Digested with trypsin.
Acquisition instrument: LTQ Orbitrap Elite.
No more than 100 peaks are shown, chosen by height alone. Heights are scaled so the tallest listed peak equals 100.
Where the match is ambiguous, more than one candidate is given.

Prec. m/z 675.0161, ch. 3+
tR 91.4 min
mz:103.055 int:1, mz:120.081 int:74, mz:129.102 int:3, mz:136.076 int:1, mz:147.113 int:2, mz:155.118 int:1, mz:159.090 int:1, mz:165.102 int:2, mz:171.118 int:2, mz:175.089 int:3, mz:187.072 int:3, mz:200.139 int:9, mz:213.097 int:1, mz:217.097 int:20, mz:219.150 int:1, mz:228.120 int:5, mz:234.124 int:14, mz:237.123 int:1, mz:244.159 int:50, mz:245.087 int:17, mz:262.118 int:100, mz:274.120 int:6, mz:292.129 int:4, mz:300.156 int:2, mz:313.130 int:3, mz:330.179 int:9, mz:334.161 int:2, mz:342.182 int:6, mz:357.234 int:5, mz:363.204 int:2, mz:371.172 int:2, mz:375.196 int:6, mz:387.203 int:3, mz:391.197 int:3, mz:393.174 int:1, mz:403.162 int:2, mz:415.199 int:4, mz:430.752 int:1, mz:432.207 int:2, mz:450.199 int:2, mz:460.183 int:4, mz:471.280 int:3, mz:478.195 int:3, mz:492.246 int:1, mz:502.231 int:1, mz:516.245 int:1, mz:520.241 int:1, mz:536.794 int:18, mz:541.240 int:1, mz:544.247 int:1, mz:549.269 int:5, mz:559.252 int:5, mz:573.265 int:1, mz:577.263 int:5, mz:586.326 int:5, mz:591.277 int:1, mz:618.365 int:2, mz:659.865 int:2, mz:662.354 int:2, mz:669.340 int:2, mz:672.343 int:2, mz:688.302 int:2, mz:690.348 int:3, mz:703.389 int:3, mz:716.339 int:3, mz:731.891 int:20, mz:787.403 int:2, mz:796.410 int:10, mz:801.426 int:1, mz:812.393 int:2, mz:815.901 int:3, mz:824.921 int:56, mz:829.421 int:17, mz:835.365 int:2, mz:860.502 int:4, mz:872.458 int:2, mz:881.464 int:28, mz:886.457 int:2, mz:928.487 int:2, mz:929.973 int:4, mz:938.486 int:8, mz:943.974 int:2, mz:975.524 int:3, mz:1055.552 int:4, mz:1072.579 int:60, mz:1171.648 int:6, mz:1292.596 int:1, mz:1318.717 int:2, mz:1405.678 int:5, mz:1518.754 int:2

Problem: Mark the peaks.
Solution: 147.113 is y(1) | 618.365 is y(5) | 860.502 is y(7) | 430.752 is y(7)²⁺ | 975.524 is y(8) | 1072.579 is y(9) | 536.794 is y(9)²⁺ | 1171.648 is y(10) | 586.326 is y(10)²⁺ | 1318.717 is y(11) | 659.865 is y(11)²⁺ | 731.891 is y(13)²⁺ | 796.410 is y(14)²⁺ | 824.921 is y(15)²⁺ | 881.464 is y(16)²⁺ | 938.486 is y(17)²⁺ | 262.118 is b(2) | 1405.678 is b(13) | 129.102 is y(1)-H2O | 1055.552 is y(9)-NH3 | 787.403 is y(14)-H2O²⁺ | 872.458 is y(16)-H2O²⁺ | 415.199 is b(4)-NH3 | 544.247 is b(5)-NH3 | 688.302 is b(7)-NH3 | 835.365 is b(8)-NH3 | 234.124 is a(2) | 669.340 is precursor-NH3³⁺ | 187.072 is int(GE) | 274.120 is int(GSF-H2O) | 292.129 is int(GSF) | 300.156 is int(IGE) | 391.197 is int(GSFV) | 716.339 is int(PDKNFN) | 120.081 is immonium F

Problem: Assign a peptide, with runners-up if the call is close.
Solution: FNIGEGSFVPDKNFNLPK 99%

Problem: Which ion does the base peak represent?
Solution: m/z: 262.118 | Ion: b(2) | Description: the first 2 residues (FN), charge 1+

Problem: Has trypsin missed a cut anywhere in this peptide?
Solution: 1 in total, after K12.